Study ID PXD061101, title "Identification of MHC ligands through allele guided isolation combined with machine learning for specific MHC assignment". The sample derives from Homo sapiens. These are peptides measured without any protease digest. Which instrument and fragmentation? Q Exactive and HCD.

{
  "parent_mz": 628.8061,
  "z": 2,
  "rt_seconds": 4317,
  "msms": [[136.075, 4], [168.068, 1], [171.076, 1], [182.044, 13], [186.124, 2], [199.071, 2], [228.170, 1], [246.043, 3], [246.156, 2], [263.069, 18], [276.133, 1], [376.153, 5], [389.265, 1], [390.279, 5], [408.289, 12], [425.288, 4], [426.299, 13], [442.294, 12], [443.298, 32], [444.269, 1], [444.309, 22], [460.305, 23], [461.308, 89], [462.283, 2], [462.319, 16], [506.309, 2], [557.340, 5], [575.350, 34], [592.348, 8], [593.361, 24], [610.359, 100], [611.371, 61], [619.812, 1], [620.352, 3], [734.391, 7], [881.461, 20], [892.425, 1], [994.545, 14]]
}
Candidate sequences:
#1 DM(ox)IFNNFLAR [high]
Theoretical neutral mass: 1255.6019 Da
Precursor mass error: -3.4 ppm
Cleavages seen: 6 of 9
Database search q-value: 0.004
Taxon: Homo sapiens
Observed mass: 1255.598 Da
Labelled peaks: 881.461 is y7, 263.069 is b2, 994.545 is y8, 734.391 is y6, 376.153 is b3, 620.352 is y5, 246.156 is y2, 199.071 is b2-CH4SO, 506.309 is y4